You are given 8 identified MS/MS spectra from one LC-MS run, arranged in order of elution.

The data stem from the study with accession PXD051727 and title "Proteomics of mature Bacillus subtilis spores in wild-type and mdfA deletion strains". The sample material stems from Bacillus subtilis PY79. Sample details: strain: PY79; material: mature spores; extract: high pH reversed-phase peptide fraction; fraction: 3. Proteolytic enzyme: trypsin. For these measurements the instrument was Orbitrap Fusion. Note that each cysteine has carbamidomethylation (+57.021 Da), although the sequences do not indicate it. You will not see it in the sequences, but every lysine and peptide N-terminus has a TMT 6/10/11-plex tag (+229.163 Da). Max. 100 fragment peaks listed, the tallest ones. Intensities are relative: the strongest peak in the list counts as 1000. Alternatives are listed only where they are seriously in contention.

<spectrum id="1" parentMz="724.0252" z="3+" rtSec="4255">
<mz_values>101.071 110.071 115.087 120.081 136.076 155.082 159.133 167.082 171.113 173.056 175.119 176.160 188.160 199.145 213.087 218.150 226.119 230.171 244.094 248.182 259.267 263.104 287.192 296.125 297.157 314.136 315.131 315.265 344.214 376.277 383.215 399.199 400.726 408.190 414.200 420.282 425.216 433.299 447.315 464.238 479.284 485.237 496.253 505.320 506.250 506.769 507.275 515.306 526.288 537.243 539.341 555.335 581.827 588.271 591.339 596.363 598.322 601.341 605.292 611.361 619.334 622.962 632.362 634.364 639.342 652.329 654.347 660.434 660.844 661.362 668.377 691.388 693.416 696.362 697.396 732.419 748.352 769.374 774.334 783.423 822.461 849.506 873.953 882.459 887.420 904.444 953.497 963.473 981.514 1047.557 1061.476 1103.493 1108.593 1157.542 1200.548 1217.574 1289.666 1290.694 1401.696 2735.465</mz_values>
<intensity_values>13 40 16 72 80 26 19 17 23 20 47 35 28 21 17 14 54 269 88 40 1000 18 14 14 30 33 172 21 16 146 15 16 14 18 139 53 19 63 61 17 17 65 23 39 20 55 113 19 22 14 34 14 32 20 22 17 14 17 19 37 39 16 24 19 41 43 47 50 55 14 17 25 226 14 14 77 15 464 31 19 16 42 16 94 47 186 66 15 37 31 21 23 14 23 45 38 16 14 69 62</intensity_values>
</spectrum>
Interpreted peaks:
ion	m/z
y1	175.119
y4	605.292
y7	904.444
y10	1217.574
y12	1401.696
b1	287.192
b2	344.214
b3	507.275
b4	654.347
b5	769.374
b6	882.459
b7	953.497
y4-NH3	588.271
y6-NH3	774.334
y7-NH3	887.420
y9-NH3	1103.493
y10-NH3	1200.548
a3	479.284
int. PTD-H2O	296.125
int. PTD	314.136
int. LGEN	414.200
imm. F	120.081
imm. Y	136.076
tag ion	230.171
Candidates, best first:
1) GGYFDLAPTDLGENCRR (near certain, 99%)
Monoisotopic mass: 2169.0476 Da
Explained intensity: 35%
Stretches of unproven order: P8-D10, L11-E13, N14-R16

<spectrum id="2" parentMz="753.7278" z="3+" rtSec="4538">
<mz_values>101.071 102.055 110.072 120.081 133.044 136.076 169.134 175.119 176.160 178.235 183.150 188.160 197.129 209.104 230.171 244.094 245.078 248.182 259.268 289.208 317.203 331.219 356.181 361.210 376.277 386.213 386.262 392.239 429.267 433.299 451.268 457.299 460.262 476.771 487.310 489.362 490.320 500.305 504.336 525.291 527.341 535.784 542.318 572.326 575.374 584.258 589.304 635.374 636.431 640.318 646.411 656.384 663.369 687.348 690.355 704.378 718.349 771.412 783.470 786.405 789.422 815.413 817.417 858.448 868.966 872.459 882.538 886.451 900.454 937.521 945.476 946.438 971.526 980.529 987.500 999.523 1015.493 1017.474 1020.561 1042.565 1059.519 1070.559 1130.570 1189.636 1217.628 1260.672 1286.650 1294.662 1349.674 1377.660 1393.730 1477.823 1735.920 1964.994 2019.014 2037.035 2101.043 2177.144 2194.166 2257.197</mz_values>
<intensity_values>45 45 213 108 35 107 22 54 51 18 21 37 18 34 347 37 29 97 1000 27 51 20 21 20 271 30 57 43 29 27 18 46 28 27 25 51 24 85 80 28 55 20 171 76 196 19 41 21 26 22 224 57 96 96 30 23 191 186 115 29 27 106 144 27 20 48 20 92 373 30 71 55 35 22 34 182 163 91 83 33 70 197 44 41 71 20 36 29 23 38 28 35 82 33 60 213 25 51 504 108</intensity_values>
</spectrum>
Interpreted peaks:
ion	m/z
y1	376.277
y2	504.336
y3	575.374
y4	646.411
y5	783.470
y5^2+	392.239
y6	882.538
y7	1042.565
y8	1189.636
y9	1260.672
b1	317.203
b3	527.341
b4	656.384
b5	771.412
b6	900.454
b7	999.523
b8	1070.559
b9	1217.628
b10	1377.660
y2-NH3	487.310
a1	289.208
a2	386.262
a6	872.459
a7	971.526
a10	1349.674
int. PIEDE	584.258
imm. Q	101.071
imm. E	102.055
imm. H	110.072
imm. F	120.081
imm. C(cam)	133.044
tag ion	230.171
Candidates, best first:
1) SPIEDEVAFCVHAAQK (very likely, 90%)
Monoisotopic mass: 2258.1771 Da
Explained intensity: 39%
Stretches of unproven order: P2-I3

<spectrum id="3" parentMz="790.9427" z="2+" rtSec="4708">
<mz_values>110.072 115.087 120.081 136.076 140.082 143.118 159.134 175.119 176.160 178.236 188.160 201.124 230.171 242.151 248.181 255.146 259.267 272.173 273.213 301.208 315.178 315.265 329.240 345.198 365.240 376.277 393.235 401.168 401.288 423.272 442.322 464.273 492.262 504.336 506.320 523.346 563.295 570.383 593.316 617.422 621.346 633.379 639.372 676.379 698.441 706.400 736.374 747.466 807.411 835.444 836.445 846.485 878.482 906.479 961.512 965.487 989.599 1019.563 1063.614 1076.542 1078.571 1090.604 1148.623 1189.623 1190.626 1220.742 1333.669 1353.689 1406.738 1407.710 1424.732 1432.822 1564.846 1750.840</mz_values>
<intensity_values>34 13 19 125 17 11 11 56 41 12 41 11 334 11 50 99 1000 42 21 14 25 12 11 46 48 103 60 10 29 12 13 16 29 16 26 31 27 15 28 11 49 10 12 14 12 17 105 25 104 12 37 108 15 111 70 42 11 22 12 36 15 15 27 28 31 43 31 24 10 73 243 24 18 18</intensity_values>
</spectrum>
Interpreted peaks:
ion	m/z
y1	376.277
y2	504.336
y3	617.422
b1	345.198
b2	492.262
b3	593.316
b4	706.400
b5	835.444
a2	464.273
imm. F	120.081
tag ion	230.171
Candidates, best first:
1) DFTLEELQK (very likely, 90%)
Monoisotopic mass: 1579.8863 Da
Explained intensity: 16%
Stretches of unproven order: none
Probably mixed in: YLDDAVLAGYPR (2+), giving y1 175.119, y2 272.173, b2 506.320, y5 563.295, b3 621.346, y6 676.379, b4 736.374, b5 807.411, y8 846.485, b6 906.479, y9 961.512, b7 1019.563, y10 1076.542, b8 1090.604, y11 1189.623

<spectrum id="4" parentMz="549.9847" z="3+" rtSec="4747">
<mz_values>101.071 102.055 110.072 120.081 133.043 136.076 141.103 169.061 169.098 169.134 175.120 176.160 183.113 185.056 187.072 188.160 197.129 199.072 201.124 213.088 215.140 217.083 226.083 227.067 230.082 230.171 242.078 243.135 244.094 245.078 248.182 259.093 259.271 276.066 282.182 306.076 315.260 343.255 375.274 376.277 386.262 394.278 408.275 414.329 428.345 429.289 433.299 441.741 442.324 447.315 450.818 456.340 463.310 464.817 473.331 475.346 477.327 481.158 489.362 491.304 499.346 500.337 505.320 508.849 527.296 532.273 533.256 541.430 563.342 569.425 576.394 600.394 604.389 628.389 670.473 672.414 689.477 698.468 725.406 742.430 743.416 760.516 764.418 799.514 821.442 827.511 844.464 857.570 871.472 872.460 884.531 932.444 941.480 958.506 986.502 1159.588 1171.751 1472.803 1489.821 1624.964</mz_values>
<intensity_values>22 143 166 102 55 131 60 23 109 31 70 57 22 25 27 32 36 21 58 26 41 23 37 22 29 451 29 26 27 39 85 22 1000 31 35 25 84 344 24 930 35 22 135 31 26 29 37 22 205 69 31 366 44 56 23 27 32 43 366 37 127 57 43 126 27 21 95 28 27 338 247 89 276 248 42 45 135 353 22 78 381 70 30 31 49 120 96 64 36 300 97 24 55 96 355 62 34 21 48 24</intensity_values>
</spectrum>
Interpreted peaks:
ion	m/z
y1	376.277
y2	489.362
y3	604.389
y4	764.418
y5	821.442
b1	343.255
b2	456.340
b3	569.425
b4	698.468
b5	827.511
b6	884.531
b8	1159.588
a1	315.260
a2	428.345
a3	541.430
a4	670.473
a5	799.514
imm. E	102.055
imm. C(cam)	133.043
tag ion	230.171
Candidates, best first:
1) LLIEEGCDIK (near certain, 99%)
Monoisotopic mass: 1646.9319 Da
Explained intensity: 40%
Stretches of unproven order: none

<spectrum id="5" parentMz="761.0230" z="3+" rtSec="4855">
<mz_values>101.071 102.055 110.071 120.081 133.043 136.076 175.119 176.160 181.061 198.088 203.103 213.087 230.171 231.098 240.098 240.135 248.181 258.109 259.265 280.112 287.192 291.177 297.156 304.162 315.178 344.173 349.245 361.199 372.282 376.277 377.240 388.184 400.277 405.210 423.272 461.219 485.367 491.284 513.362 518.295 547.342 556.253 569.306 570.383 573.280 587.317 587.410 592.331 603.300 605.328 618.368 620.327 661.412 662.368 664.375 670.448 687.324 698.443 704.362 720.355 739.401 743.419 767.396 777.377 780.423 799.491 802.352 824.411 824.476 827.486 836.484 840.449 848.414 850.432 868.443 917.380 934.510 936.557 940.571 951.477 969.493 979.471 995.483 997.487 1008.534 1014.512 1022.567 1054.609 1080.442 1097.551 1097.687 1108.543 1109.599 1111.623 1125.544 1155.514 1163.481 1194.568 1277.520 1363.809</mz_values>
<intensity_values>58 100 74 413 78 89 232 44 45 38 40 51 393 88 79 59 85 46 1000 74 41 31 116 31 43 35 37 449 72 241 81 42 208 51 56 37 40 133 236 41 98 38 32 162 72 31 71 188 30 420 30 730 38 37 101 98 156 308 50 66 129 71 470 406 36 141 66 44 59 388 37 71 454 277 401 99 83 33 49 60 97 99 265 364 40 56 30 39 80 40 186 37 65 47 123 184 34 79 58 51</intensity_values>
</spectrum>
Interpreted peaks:
ion	m/z
y1	175.119
y2	361.199
y4	573.280
y5	687.324
y6	802.352
y7	917.380
y8	1080.442
b1	287.192
b2	400.277
b3	513.362
b4	570.383
b5	698.443
b6	827.486
b7	940.571
b8	1054.609
y2-NH3	344.173
y4-NH3	556.253
y9-CH4SO	1163.481
y10-CH4SO	1277.520
a2	372.282
a3	485.367
a5	670.448
a6	799.491
imm. Q	101.071
imm. E	102.055
imm. Y	136.076
tag ion	230.171
Candidates, best first:
1) GIIGQEINM[Oxidation]YDDNPDWR (very likely, 90%)
Monoisotopic mass: 2280.0684 Da
Explained intensity: 28%
Stretches of unproven order: P14-D15

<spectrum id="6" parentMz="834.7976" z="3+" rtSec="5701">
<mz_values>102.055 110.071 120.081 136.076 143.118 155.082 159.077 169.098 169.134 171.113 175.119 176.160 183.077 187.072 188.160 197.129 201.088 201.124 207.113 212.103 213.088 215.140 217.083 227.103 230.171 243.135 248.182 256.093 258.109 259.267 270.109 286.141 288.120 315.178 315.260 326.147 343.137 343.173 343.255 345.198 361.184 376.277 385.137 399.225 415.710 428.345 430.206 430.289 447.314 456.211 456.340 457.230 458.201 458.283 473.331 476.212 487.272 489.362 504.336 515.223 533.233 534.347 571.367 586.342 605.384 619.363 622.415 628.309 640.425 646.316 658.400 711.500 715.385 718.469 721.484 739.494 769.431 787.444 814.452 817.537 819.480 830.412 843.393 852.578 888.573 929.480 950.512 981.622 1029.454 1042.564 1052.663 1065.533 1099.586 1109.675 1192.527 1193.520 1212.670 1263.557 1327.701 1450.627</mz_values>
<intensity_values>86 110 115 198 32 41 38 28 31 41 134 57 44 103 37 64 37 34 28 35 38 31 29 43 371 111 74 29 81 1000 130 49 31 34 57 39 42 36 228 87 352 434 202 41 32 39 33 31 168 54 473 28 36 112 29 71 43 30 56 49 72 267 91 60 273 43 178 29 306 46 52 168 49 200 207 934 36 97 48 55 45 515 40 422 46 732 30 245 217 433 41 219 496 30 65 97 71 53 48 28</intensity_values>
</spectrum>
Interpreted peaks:
ion	m/z
y1	376.277
y2	447.314
y3	534.347
y4	605.384
y5	718.469
y6	817.537
y7	888.573
b2	487.272
b3	586.342
b4	715.385
b5	830.412
b6	929.480
b7	1042.564
b8	1099.586
b9	1212.670
b10	1327.701
y2-NH3	430.289
y17-NH3^2+	950.512
int. ASE-H2O	270.109
int. GLD	286.141
int. ASE	288.120
int. IGLD	399.225
int. EDVI	457.230
imm. E	102.055
tag ion	230.171
Candidates, best first:
1) QEVEDVIGLDASEAVLASAK (near certain, 99%)
Monoisotopic mass: 2501.3630 Da
Explained intensity: 35%
Stretches of unproven order: Q1-E2, A11-E13

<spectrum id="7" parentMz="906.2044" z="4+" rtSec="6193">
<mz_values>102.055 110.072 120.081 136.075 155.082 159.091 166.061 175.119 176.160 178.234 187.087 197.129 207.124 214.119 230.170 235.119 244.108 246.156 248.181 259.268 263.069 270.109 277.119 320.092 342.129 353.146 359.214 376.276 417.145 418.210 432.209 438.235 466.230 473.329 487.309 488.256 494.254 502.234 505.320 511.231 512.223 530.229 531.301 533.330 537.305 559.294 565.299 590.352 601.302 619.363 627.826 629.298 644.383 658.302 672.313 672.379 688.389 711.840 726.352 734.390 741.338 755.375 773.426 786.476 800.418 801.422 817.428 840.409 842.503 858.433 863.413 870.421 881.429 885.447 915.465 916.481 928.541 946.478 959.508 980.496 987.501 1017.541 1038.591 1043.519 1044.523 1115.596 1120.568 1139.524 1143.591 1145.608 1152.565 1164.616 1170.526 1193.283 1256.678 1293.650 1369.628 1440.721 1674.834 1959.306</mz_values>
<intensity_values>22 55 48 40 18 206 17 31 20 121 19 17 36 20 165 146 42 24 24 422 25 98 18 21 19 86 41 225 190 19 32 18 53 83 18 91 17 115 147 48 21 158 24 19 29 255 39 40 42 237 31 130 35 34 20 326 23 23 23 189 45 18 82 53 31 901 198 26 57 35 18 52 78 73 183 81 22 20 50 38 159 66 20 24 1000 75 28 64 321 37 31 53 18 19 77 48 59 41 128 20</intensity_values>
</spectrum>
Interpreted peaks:
ion	m/z
y1	376.276
y2	505.320
y3	619.363
b1	359.214
b2	488.256
b3	559.294
b4	672.379
b5	801.422
b6	987.501
b7	1044.523
b8	1143.591
b9	1256.678
y2-H2O	487.309
y5-NH3	863.413
y5-NH3^2+	432.209
a3	531.301
a4	644.383
a5	773.426
a6	959.508
a8	1115.596
int. PG	155.082
int. VP	197.129
int. PH-CO	207.124
int. PH	235.119
int. WG	244.108
int. DM[Oxidation]	263.069
int. PGD	270.109
int. FE	277.119
int. GDM[Oxidation]	320.092
int. PGDM[Oxidation]	417.145
int. PHFE	511.231
int. PGDM[Oxidation]I	530.229
int. PGDM[Oxidation]IV	629.298
int. PHFEF	658.302
imm. E	102.055
imm. H	110.072
imm. F	120.081
imm. W	159.091
tag ion	230.170
Candidates, best first:
1) EEALEWGVLPGDM[Oxidation]IVPHFEFTVM[Oxidation]NNEK (very likely, 90%)
Monoisotopic mass: 3620.7937 Da
Explained intensity: 63%
Stretches of unproven order: P10-N24

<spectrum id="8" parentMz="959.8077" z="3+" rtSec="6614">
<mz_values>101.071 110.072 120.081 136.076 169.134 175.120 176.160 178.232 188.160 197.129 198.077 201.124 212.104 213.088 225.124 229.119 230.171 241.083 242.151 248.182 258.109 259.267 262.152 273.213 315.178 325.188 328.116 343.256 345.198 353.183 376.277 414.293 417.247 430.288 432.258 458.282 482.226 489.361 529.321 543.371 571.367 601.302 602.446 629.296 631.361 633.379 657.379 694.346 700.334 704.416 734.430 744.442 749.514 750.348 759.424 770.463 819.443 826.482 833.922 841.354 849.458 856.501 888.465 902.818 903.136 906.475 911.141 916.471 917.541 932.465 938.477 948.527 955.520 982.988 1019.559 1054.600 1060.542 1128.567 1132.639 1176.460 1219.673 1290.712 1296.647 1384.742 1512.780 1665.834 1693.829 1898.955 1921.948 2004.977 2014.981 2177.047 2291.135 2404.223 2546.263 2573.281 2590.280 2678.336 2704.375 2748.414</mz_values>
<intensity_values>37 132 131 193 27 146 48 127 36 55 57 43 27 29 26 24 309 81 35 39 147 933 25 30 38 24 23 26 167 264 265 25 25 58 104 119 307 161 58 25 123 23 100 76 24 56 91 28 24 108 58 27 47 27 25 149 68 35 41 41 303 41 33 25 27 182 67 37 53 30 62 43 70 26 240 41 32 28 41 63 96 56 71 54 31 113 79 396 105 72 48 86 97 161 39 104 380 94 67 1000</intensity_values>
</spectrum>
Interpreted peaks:
ion	m/z
y1	175.120
y3	417.247
y6	750.348
b1	343.256
b2	414.293
b3	529.321
b5	657.379
b6	770.463
b7	917.541
b17	2014.981
y5-H2O	601.302
imm. F	120.081
imm. Y	136.076
tag ion	230.171
Candidates, best first:
1) LADGAIFYAVDDDANFSLMSDLER (very likely, 90%)
Monoisotopic mass: 2876.3741 Da
Explained intensity: 13%
Stretches of unproven order: G4-A5, Y8-S17, M19-D21, L22-E23